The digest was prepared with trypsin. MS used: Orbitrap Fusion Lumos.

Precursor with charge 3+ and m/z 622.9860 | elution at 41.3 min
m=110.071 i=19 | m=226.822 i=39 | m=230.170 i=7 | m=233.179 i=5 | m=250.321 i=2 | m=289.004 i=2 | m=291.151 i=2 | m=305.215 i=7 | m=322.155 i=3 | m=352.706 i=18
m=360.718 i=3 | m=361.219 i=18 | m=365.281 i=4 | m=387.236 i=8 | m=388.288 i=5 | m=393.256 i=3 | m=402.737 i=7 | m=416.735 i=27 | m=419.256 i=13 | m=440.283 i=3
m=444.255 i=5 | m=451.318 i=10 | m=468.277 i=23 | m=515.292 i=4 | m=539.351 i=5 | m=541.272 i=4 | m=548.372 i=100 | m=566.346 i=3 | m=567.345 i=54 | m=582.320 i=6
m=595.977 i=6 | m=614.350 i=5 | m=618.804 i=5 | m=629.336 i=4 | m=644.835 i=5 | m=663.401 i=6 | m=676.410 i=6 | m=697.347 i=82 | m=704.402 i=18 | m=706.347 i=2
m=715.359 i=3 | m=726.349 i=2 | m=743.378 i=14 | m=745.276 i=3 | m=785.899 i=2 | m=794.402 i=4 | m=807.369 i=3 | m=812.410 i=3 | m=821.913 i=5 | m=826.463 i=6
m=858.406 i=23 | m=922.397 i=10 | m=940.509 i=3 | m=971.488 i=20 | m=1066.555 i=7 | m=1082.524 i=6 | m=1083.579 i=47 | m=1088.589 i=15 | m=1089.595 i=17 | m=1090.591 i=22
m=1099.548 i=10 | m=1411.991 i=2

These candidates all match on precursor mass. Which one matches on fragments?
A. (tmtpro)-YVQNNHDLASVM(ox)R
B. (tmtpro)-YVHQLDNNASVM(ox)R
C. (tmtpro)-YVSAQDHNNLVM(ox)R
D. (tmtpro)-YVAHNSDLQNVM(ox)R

B, that is, (tmtpro)-YVHQLDNNASVM(ox)R. The b and y ion matches total 4 for A, 9 for B, 3 for C and 3 for D.

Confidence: high, 99%
Interpreted peaks: 110.07 (imm H), 305.22 (tag ion), 322.16 (y2), 352.71 (b3++), 416.74 (b4++), 440.28 (a1), 444.26 (y4-CH4SO), 468.28 (b1), 515.29 (y5-CH4SO), 539.35 (a2), 567.35 (b2), 629.34 (y6-CH4SO), 644.84 (b8++), 676.41 (a3), 704.40 (b3), 715.36 (b10-NH3++), 743.38 (y7-CH4SO), 807.37 (y7), 858.41 (y8-CH4SO), 922.40 (y8), 971.49 (y9-CH4SO), 1099.55 (y10-CH4SO)